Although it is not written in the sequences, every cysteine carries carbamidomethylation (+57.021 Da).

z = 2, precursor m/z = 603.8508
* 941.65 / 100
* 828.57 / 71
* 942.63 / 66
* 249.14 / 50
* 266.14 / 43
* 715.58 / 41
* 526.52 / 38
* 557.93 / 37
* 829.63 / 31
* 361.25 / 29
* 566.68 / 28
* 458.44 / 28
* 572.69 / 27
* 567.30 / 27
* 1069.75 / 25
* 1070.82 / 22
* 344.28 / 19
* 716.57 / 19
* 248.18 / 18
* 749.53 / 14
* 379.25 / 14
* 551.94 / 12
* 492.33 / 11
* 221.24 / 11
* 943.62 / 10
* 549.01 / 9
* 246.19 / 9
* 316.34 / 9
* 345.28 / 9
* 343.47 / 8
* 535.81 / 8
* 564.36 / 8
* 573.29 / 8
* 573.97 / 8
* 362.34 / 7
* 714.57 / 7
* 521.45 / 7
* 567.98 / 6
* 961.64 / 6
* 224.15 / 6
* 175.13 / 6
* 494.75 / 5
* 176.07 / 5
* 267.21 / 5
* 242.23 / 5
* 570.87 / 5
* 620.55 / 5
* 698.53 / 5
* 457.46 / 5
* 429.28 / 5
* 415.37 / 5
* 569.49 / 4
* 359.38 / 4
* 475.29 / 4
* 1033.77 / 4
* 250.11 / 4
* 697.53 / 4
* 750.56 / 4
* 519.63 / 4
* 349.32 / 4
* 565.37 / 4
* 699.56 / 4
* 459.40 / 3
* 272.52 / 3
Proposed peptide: HQIIQELVAR
Est. probability: 99%
Close rivals: none found
Formula: C53H91N17O15; Theoretical neutral mass: 1205.6881 Da; Mass error: -0.8 ppm; Observed mass: 1205.687 Da; Residues whose order the peaks leave open: none
Fragment matches: 175.13 = y1 +R, 246.19 = y2 +A, 345.28 = y3 +V, 458.44 = y4 +L, 715.58 = y6 +QE, 828.57 = y7 +I, 941.65 = y8 +I, 1069.75 = y9 +Q, 266.14 = b2 +HQ, 379.25 = b3 +I, 492.33 = b4 +I, 620.55 = b5 +Q, 749.53 = b6 +E, 961.64 = b8 +LV, 569.49 = y5-18, 697.53 = y6-18, 698.53 = y6-17, 526.52 = y9-18^2, 248.18 = b2-18, 249.14 = b2-17, 361.25 = b3-18, 475.29 = b4-17, 459.40 = y4 iso1, 716.57 = y6 iso1, 750.56 = b6 iso1, 829.63 = y7 iso1, 942.63 = y8 iso1

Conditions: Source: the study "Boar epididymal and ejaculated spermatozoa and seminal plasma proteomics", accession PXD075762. Taxon: Sus scrofa domesticus. Conditions of this sample: strain: Pietrain; material: epididymal spermatozoa; health: mature fertile; fraction: gel band 15; extract: SDS extraction, SDS-PAGE in-gel tryptic digest. Cleaved with trypsin. Note that the data were acquired on LTQ Orbitrap Velos with CID fragmentation. Fragments were measured at unit resolution, so match them within 0.5 m/z.